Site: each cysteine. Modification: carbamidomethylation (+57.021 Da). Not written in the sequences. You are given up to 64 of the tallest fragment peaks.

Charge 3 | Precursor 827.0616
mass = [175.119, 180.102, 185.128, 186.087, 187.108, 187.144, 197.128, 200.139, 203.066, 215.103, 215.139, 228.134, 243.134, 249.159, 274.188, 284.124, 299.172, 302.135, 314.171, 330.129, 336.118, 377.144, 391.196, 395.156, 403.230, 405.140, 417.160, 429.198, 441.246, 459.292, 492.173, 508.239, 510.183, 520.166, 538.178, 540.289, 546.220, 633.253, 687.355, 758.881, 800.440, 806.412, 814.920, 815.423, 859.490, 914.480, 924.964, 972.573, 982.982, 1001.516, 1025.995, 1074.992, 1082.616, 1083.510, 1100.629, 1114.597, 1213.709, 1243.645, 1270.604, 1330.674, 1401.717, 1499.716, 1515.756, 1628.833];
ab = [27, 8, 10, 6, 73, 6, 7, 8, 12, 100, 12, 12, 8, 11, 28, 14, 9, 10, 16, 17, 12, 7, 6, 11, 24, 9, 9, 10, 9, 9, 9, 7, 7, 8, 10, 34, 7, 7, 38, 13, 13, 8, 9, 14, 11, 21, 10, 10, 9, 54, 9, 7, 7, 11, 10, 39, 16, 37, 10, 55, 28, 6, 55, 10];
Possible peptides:
* VDVDSN[+0.9840]GYINASELSNLFHEVR	good, 95%
Modified residues: deamidation on N6
Chemical formula: C107H163N29O39
Share of listed intensity explained: 79%
Bonds covered: 18 of 21
Precursor neutral mass: 2478.163 Da
Order not fixed by the main ion series: V1-D2, S5-N6, G7-Y8
Labelled peaks: 215.103 b2 | 187.108 a2 | 1515.756 y13 | 1330.674 y11 | 1001.516 y8 | 1114.597 y9 | 687.355 y5 | 1243.645 y10 | 540.289 y4 | 274.188 y2 | 1401.717 y12 | 175.119 y1 | 403.230 y3 | 914.480 y7 | 330.129 int. DVD | 314.171 b3 | 284.124 int. VDS-18 | 815.423 y14(2+) iso1 | 800.440 y6 | 215.139 int. EL-28 | 203.066 int. DS | 228.134 int. IN | 336.118 int. N[+0.9840]GY | 1083.510 y19(2+) | 1628.833 y14 | 429.198 b4 | 924.964 y16(2+) | 302.135 int. VDS | 417.160 int. DVDS | 814.920 y14(2+) | 1025.995 y18(2+) | 299.172 int. INA | 243.134 int. EL | 806.412 y14-17(2+) | 200.139 int. IN-28 | 1074.992 y19-17(2+) | 186.087 int. NA | 391.196 int. YIN

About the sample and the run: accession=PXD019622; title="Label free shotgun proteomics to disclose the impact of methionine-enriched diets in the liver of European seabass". The analysed material came from Dicentrarchus labrax. Conditions of this sample: material: liver; time: 85 days of feeding. The proteins were cleaved with trypsin. Measurements were performed with Q Exactive as the instrument.